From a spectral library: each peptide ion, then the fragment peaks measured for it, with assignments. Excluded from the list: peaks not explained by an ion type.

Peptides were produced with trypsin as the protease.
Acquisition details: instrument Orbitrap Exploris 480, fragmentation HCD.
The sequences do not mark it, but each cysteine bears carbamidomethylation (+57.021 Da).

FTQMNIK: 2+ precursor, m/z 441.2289
[120.080,100] "imm. F"; [129.102,17] "y1-18"; [130.086,3] "y1-17"; [147.112,8] "y1"; [200.138,4] "int NI-28"; [212.102,1] "int TQ-18"; [221.127,17] "a2"; [228.133,2] "int NI"; [230.113,6] "int TQ"; [231.113,3] "b2-18"
[246.089,4] "int MN"; [249.121,6] "b2"; [260.105,3] "int QM"; [260.195,4] "y2"; [357.209,3] "y3-17"; [359.174,3] "int MNI"; [361.153,1] "int TQM"; [374.148,5] "int QMN"; [374.238,8] "y3"; [475.192,4] "int TQMN"
[488.249,2] "y4-17"; [505.278,11] "y4"; [616.311,14] "y5-17"; [633.336,10] "y5"; [716.370,1] "y6-18"; [717.363,2] "y6-17"; [734.384,17] "y6"
Posterior probability: 0.99

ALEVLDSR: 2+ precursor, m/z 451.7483
[112.086,2] "imm. R-17"; [157.133,100] "a2"; [158.091,5] "y1-17"; [175.118,12] "y1"; [185.127,42] "b2"; [201.122,9] "int EV-28"; [203.063,1] "int DS"; [211.106,1] "int EV-18"; [215.138,5] "int LE-28"; [229.116,6] "int EV"
[243.133,6] "int LE"; [245.124,5] "y2-17"; [245.632,4] "y4^2"; [262.149,88] "y2"; [314.170,12] "b3"; [360.148,5] "y3-17"; [377.175,14] "y3"; [413.233,1] "b4"; [473.231,3] "y4-17"; [490.259,25] "y4"
[572.305,2] "y5-17"; [589.327,42] "y5"; [700.357,12] "y6-18"; [718.368,70] "y6"
Posterior probability: 0.99